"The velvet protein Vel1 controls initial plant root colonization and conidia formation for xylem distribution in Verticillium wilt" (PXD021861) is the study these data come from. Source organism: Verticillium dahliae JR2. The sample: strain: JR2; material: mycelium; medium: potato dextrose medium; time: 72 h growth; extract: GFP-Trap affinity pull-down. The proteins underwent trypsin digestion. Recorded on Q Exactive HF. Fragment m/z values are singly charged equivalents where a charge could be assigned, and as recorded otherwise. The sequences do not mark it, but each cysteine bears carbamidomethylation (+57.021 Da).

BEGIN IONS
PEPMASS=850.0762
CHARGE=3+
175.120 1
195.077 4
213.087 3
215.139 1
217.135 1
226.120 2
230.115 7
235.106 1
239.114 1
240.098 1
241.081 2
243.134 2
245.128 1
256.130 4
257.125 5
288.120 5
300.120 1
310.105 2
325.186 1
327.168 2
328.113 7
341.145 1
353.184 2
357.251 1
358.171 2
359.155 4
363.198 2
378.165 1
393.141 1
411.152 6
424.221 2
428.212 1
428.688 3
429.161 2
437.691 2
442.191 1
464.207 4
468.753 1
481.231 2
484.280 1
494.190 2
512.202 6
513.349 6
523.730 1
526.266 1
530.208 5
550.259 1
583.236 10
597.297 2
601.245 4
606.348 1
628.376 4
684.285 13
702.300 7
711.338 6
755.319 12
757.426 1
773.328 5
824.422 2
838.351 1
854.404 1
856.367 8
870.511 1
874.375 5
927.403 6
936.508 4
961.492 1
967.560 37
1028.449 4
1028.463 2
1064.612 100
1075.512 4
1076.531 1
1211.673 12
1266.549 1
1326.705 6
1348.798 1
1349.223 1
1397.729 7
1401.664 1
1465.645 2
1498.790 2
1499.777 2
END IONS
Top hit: TQQQLELEIENM[Oxidation]GGHLNAYTSR (fairly high)
Calculated monoisotopic mass: 2547.2024 Da | Backbone bonds with an ion: 12 of 21 | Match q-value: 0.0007 | Organism: Verticillium dahliae | Measured neutral mass: 2547.207 Da | Order not fixed by the main ion series: T1-Q2, Q4-L7, E8-I9, E10-M12, T20-S21
Ion assignments: 175.120 y1, 213.087 b2-NH3, 230.115 b2, 245.128 y2-NH3, 341.145 b3-NH3, 358.171 b3, 363.198 y3, 526.266 y4, 597.297 y5, 711.338 y6, 824.422 y7, 854.404 y15++, 961.492 y8, 1075.512 y10, 1465.645 y13